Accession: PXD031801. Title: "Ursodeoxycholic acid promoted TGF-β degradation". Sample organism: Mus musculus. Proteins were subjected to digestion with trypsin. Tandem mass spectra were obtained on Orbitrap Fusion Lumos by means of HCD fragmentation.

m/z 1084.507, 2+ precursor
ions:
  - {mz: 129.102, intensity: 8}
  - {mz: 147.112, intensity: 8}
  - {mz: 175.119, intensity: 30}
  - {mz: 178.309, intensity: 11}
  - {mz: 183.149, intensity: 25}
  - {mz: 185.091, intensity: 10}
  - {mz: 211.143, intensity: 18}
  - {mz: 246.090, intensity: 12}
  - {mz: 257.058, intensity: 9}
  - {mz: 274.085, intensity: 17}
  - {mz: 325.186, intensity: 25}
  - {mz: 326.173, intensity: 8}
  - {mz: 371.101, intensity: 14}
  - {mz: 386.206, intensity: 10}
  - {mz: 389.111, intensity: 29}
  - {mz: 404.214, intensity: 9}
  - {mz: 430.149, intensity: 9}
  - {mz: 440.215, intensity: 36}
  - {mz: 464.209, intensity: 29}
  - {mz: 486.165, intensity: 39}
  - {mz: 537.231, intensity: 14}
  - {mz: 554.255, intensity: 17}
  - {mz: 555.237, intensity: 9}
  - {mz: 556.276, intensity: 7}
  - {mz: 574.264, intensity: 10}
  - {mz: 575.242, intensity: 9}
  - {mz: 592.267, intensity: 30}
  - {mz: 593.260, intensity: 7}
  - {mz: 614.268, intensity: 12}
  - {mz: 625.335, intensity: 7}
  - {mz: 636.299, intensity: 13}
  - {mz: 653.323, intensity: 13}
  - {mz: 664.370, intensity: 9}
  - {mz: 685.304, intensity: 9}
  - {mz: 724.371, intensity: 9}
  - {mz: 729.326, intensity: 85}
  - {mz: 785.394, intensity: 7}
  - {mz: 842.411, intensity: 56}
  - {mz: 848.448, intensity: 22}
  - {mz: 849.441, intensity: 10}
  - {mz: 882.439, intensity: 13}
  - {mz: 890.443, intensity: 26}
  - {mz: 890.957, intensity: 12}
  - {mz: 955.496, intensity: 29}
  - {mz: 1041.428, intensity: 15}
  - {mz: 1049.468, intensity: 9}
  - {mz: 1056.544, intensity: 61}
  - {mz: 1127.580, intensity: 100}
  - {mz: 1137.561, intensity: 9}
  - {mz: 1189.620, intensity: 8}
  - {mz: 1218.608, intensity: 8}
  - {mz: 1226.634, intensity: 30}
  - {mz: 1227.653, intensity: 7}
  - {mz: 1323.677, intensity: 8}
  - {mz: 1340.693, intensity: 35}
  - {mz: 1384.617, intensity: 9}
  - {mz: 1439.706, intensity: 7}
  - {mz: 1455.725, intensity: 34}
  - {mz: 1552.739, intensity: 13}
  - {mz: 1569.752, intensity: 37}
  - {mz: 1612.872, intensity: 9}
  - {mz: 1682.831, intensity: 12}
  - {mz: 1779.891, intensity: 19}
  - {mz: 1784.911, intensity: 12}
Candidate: [+27.9949]-NMDPLNDNVATLLHQSSDR
Estimated confidence: 0.75
Next best: anything else (0.25)
Neutral mass: 2166.999 Da
Assignments: 175.119 (y(1)); 183.149 (PL-CO internal); 211.143 (PL internal); 246.090 (a(2)); 257.058 (b(2)-NH3); 274.085 (b(2)); 325.186 (PLN internal); 326.173 (DPL internal); 371.101 (b(3)-H2O); 386.206 (NVAT internal); 389.111 (b(3)); 440.215 (DPLN internal); 464.209 (y(4)); 486.165 (b(4)); 554.255 (PLNDN internal); 574.264 (y(5)-H2O); 575.242 (y(5)-NH3); 592.267 (y(5)); 653.323 (PLNDNV internal); 729.326 (y(6)); 785.394 (y(14)²⁺); 842.411 (y(7)); 890.443 (y(16)²⁺); 955.496 (y(8)); 1041.428 (b(9)); 1056.544 (y(9)); 1127.580 (y(10)); 1226.634 (y(11)); 1323.677 (y(12)-NH3); 1340.693 (y(12)); 1455.725 (y(13)); 1552.739 (y(14)-NH3); 1569.752 (y(14)); 1682.831 (y(15)); 1779.891 (y(16))